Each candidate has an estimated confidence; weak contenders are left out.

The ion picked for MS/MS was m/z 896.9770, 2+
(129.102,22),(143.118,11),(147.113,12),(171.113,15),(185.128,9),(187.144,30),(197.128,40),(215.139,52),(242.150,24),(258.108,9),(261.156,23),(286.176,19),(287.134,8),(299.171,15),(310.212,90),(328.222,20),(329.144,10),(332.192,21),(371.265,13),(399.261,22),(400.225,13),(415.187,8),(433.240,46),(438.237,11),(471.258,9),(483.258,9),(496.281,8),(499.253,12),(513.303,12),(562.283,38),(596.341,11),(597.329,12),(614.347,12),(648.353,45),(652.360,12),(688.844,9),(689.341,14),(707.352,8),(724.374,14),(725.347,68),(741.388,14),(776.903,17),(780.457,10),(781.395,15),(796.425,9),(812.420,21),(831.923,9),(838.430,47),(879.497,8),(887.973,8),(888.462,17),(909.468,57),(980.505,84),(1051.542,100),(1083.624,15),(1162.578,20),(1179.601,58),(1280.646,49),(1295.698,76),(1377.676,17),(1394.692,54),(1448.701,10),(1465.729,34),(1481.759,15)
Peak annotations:
mz,ion
147.113,y1
261.156,y2
332.192,y3
433.240,y4
562.283,y5
725.347,y6
838.430,y7
909.468,y8
980.505,y9
1051.542,y10
1179.601,y11
1280.646,y12
1394.692,y13
1465.729,y14
215.139,b2
328.222,b3
399.261,b4
513.303,b5
614.347,b6
129.102,y1-18
1162.578,y11-17
1377.676,y13-17
688.844,y13-18^2
689.341,y13-17^2
1448.701,y14-17
781.395,y15-17^2
831.923,y16-17^2
197.128,b2-18
310.212,b3-18
496.281,b5-17
596.341,b6-18
597.329,b6-17
796.425,b8-17
187.144,a2
371.265,a4
887.973,p-18^2
888.462,p-17^2
185.128,internal LA
286.176,internal TLA
287.134,internal ANT
299.171,internal LAN
Interpretation: ITLANTQAAALYETANK (prob. 99%)
PTMs: none | Molecular formula: C78H129N21O27 | Precursor mass error: +1.5 ppm | Backbone bonds with an ion: 15 of 16 | Protein's organism: Akkermansia muciniphila | Neutral mass: 1791.939 Da | Stretches of unproven order: I1-T2
Looks chimeric with: AVAAGEPDGFVKTLYGAK/2 at m/z 897.48, with b2 171.113, b3 242.150, y4 438.237, b6 499.253, y7 780.457, y10 1083.624, y12 1295.698, y14 1481.759

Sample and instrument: Organism: Akkermansia muciniphila ATCC BAA-835. Recorded for this sample: strain: MucT (ATCC BAA-835); material: cells; medium: basal medium; treatment: vehicle control; time: 21 h. Peptides were generated by digestion with trypsin. Instrument = Orbitrap Exploris 480; fragmentation = HCD.